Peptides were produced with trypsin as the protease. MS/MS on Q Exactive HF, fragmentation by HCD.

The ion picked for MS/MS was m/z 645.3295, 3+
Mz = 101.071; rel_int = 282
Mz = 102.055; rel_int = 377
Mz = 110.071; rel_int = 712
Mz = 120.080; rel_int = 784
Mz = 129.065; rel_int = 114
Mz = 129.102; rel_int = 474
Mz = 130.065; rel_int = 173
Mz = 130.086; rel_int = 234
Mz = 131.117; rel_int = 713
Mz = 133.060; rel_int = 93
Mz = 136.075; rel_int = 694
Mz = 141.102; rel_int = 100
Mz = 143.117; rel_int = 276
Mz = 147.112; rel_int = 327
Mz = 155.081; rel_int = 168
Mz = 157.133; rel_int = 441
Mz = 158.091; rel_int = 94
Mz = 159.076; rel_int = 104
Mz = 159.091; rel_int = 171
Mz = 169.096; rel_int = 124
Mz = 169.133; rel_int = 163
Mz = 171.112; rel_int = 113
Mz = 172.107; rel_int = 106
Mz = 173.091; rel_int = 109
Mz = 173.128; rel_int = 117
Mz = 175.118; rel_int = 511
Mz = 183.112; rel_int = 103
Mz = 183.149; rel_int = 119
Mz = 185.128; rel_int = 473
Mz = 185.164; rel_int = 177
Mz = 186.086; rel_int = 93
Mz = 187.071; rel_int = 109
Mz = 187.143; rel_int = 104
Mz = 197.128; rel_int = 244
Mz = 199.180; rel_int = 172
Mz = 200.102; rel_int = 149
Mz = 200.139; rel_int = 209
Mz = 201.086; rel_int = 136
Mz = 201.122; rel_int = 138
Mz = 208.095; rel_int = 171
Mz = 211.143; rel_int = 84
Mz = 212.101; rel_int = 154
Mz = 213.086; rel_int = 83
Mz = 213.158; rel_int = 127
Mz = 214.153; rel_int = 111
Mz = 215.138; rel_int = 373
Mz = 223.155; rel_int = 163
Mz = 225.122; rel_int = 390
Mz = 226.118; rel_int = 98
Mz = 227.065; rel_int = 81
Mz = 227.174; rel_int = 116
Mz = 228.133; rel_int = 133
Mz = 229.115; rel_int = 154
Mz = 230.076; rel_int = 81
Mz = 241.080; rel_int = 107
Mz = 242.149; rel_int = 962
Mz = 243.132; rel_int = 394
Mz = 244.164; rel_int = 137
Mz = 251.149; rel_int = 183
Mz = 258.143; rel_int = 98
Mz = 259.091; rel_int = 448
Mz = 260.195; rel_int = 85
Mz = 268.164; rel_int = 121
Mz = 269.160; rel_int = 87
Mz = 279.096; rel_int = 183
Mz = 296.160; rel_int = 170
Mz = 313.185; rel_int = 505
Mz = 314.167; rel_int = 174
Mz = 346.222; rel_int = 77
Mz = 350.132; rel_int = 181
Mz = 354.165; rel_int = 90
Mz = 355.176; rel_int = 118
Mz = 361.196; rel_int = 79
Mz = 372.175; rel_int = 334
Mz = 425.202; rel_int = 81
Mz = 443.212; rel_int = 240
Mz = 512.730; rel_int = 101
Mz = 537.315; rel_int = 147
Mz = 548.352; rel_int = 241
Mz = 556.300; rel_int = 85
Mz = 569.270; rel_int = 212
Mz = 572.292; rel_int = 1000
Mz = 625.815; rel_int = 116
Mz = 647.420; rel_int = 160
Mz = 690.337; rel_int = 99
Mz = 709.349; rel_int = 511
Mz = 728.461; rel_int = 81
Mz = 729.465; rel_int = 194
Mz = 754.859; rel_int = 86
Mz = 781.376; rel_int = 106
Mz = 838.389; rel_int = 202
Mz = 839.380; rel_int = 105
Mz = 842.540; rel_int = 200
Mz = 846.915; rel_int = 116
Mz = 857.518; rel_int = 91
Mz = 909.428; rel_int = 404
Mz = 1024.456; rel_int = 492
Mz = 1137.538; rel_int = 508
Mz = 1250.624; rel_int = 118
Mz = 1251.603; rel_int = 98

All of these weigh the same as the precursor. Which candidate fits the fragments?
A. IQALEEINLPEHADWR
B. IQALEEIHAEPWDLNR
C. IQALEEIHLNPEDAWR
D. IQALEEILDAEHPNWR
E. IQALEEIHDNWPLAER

(D)

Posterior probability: 99%
Assignments: 101.071 [Imm-Q], 102.055 [Imm-E], 110.071 [Imm-H], 158.091 [y1-NH3], 159.091 [Imm-W], 175.118 [y1], 214.153 [a2], 225.122 [b2-NH3], 242.149 [b2], 296.160 [b3-NH3], 313.185 [b3], 314.167 [internal ALE], 354.165 [internal LEE-H2O], 355.176 [y5 2+], 361.196 [y2], 372.175 [internal LEE], 443.212 [internal ALEE], 512.730 [y8 2+], 569.270 [y9 2+], 572.292 [y4], 625.815 [y10 2+], 690.337 [y11 2+], 709.349 [y5], 754.859 [y12 2+], 838.389 [y6], 846.915 [y14 2+], 909.428 [y7], 1024.456 [y8], 1137.538 [y9], 1250.624 [y10]